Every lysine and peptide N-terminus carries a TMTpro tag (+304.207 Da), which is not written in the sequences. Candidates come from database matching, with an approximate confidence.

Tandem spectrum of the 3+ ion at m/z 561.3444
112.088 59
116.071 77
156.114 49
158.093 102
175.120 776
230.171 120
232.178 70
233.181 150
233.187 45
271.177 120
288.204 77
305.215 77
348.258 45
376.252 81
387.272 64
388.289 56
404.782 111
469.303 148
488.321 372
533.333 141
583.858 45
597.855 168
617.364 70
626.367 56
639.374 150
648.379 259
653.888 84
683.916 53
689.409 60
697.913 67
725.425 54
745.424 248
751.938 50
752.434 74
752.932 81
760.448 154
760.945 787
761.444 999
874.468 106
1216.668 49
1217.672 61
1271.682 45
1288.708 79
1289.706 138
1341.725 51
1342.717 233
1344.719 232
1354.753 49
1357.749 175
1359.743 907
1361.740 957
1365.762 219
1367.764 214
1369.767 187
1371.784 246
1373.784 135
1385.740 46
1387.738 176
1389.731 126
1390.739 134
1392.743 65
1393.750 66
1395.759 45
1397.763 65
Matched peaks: y1 at 175.12, y2 at 288.20, y3 at 387.27, y4 at 488.32, y5 at 617.36, y6 at 745.42, y7 at 874.47, y8++ at 653.89, b1 at 376.25, b2++ at 404.78, b3++ at 469.30, b4++ at 533.33, b5++ at 597.86, b6++ at 648.38, b7++ at 697.91, y1-NH3 at 158.09, y2-NH3 at 271.18, b6-H2O++ at 639.37, a1 at 348.26, Imm-R-NH3 at 112.09, tag ion at 305.22
Assignment: AKEQETVLR
Est. probability: 99%
Alternative assignments: -
PTMs: only the fixed ones; Matched intensity: 30%; Backbone bonds with an ion: 8 of 8; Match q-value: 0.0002; From protein: Titin (Ttn, A2ASS6); Protein positions: 667-675; Protein's organism: Mus musculus; Order taken from the database: none

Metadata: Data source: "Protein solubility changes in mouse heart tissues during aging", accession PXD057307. In terms of species, the sample is from Mus musculus. The peptides come from proteins digested with trypsin. Mass spectrometer Q Exactive HF, fragmentation HCD.